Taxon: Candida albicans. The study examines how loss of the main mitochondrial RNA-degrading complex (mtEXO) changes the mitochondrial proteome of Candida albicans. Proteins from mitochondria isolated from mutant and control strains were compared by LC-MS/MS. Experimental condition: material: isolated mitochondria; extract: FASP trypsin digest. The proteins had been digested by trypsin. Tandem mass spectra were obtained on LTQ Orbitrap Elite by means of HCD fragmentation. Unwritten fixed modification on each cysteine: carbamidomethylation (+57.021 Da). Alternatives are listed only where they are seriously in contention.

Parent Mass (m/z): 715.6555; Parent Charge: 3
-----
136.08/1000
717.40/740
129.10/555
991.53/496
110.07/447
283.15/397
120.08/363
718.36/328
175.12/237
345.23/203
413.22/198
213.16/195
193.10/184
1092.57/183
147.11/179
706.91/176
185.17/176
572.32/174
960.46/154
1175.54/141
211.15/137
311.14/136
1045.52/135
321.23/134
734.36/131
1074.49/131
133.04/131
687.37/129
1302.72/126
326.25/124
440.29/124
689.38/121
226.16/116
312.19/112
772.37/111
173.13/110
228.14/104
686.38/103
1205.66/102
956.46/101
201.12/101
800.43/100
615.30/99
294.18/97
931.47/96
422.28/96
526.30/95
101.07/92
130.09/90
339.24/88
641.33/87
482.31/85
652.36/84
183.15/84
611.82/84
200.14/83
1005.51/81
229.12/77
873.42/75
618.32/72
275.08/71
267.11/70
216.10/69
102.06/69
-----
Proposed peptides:
1. YFCNSANITNSTMDIHEK: 0.99
Modifications: only the fixed ones
Elemental formula: C90H137N25O32S2
Monoisotopic mass: 2143.9303 Da
Precursor error: +6.7 ppm
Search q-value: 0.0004
From protein: Lysophospholipase NTE1 (NTE1, Q5A368)
Residues: 1186-1203
Protein's organism: Candida albicans
Neutral mass: 2143.945 Da
Residues whose order the peaks leave open: Y1-F2, C3-I8, N10-S11, H16-E17
Fragment annotation:
-----
136.08/1000 imm Y
717.40/740 ?
129.10/555 y1-H2O
991.53/496 ?
110.07/447 imm H
283.15/397 a2
120.08/363 imm F
718.36/328 ?
175.12/237 ?
345.23/203 ?
413.22/198 y3
213.16/195 ?
193.10/184 ?
1092.57/183 ?
147.11/179 y1
706.91/176 ?
185.17/176 ?
572.32/174 ?
960.46/154 ?
1175.54/141 y10
211.15/137 ?
311.14/136 b2
1045.52/135 ?
321.23/134 ?
734.36/131 ?
1074.49/131 y9
133.04/131 imm C(cam)
687.37/129 ?
1302.72/126 ?
326.25/124 ?
440.29/124 ?
689.38/121 ?
226.16/116 ?
312.19/112 ?
772.37/111 y6
173.13/110 ?
228.14/104 ?
686.38/103 ?
1205.66/102 ?
956.46/101 ?
201.12/101 ?
800.43/100 ?
615.30/99 ?
294.18/97 ?
931.47/96 ?
422.28/96 ?
526.30/95 y4
101.07/92 ?
130.09/90 y1-NH3
339.24/88 ?
641.33/87 y5
482.31/85 ?
652.36/84 ?
183.15/84 ?
611.82/84 ?
200.14/83 ?
1005.51/81 ?
229.12/77 ?
873.42/75 y7
618.32/72 ?
275.08/71 ?
267.11/70 ?
216.10/69 ?
102.06/69 imm E
-----
Likely interfering peptide: KPLTPYLGTDGLR/2 at m/z 715.91, with y1 175.12, b2 226.16, b3 339.24, y3 345.23, b4 440.29, y6 618.32, y9 991.53, y10 1092.57, y11 1205.66, y12 1302.72